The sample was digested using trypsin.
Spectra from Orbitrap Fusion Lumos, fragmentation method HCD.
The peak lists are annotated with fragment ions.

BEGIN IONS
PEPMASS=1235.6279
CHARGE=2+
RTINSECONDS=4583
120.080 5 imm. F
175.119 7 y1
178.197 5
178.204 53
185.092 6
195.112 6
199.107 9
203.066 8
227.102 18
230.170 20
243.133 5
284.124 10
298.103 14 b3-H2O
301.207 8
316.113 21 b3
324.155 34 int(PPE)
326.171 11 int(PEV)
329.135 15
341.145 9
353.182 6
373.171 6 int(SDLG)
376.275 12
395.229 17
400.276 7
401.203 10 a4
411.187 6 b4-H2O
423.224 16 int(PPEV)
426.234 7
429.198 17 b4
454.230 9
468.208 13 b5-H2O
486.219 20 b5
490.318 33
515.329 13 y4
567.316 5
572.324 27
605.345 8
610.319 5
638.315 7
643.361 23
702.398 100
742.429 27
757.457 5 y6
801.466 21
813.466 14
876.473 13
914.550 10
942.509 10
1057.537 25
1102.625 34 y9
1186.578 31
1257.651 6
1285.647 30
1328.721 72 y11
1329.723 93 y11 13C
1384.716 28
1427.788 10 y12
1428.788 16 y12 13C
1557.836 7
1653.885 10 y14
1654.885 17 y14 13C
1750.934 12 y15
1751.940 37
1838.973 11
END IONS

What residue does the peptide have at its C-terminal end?
R = arginine.

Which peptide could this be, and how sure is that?
1. (+42.01)-ASDLGFSPPEVPEPTFLENLLR, very high

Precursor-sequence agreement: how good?
Calculated m/z 1235.6287 implies an error of -0.6 ppm.